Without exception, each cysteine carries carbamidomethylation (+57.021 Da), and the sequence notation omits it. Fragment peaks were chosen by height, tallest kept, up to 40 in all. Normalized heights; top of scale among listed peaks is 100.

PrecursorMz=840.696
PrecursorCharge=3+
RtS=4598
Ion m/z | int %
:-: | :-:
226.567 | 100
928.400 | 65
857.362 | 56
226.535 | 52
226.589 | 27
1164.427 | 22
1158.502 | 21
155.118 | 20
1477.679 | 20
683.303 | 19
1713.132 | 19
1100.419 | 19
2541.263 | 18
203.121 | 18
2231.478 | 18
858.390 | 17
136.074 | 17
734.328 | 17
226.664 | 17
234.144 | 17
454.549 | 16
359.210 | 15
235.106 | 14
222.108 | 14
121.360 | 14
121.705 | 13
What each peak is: y2 +SK = 234.144, y6 = 683.303, y8 +SS = 857.362, y9 +A = 928.400, y11 +MV = 1158.502, b2 +YA = 235.106, b10 = 1164.427, Y immonium = 136.074
Call: YAFDYAM(ox)DNGVVMVASSGNDYSK (0.90)
Molecular formula: C109H158N26O39S2
Intensity explained: 35%
Cleavages seen: 7 of 22
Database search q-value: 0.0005

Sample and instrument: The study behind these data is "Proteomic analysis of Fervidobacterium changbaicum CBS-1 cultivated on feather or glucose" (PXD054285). The material is from Fervidobacterium changbaicum. Sample details: strain: CBS-1; genome: CP026721. Proteolytic enzyme: trypsin. The peptides were measured on Orbitrap Exploris 480.